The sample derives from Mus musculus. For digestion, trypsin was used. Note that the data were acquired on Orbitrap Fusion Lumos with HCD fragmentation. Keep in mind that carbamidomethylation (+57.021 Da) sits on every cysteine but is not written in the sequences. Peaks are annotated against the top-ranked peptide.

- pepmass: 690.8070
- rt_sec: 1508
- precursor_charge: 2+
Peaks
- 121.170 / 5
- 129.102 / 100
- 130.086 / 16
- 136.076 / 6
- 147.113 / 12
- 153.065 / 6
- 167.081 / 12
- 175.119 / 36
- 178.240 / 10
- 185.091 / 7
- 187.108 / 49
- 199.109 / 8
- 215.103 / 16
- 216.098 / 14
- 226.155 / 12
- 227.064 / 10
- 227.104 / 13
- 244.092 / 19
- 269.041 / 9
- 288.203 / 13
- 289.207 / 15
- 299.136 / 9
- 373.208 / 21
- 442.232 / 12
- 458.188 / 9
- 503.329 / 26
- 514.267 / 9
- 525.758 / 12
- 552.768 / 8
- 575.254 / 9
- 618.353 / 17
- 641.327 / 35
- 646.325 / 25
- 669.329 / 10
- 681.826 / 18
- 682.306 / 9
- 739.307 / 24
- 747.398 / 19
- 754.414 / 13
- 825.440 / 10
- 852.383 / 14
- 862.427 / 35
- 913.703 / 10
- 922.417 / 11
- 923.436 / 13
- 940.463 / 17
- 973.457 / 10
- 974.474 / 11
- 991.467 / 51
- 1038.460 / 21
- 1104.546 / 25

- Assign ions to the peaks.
  y1 +K: 147.11
y3 +PE: 373.21
y6 +AQS(ph): 739.31
y7 +I: 852.38
y8 +A: 923.44
y9 +D: 1038.46
b2 +DV: 215.10
b4 +QD: 458.19
y1-H2O: 129.10
y1-NH3: 130.09
y4-H3PO4: 442.23
y6-H3PO4: 641.33
y7-H3PO4: 754.41
y8-H3PO4: 825.44
y9-H3PO4: 940.46
y10-NH3 2+: 575.25
a2: 187.11

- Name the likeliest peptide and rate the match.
  1. DVQDAIAQS(ph)PEK - 99%

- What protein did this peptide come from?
  SAFB-like transcription modulator (Sltm, Q8CH25), residues 281 to 292.

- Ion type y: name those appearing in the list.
  y1, y3, y6, y7, y8 and y9.